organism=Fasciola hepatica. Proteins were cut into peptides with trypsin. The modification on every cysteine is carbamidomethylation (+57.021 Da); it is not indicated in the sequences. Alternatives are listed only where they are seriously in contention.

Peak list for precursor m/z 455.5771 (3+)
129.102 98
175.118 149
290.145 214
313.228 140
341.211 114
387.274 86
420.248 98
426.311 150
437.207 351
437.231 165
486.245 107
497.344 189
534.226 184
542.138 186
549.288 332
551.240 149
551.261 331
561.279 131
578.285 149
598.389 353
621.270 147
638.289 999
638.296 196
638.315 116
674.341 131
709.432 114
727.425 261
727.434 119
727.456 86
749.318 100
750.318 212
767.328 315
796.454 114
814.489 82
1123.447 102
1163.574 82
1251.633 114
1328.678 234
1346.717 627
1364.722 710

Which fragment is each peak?
175.12 -> y1 +R | 290.15 -> y2 +D | 437.21 -> y3 +F | 551.26 -> y4 +N | 638.29 -> y5 +S | 767.33 -> y6 +E | 1251.63 -> y11 | 313.23 -> b3 +LKA | 426.31 -> b4 +L | 497.34 -> b5 +A | 598.39 -> b6 +T | 727.43 -> b7 +E | 534.23 -> y4-NH3 | 621.27 -> y5-NH3 | 749.32 -> y6-H2O | 750.32 -> y6-NH3 | 709.43 -> b7-H2O | 796.45 -> b8-H2O | 1364.72 -> p

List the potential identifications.
LKALATESNFDR
Match confidence: 99%
Also possible: none found

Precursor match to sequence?
Compared with the calculated m/z (455.5771), the error amounts to -0.1 ppm.

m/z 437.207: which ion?
m/z 437.207 = y3; the last 3 residues (FDR), charge 1+.

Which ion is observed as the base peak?
m/z 638.289 corresponds to y5, i.e. the last 5 residues (SNFDR), charge 1+.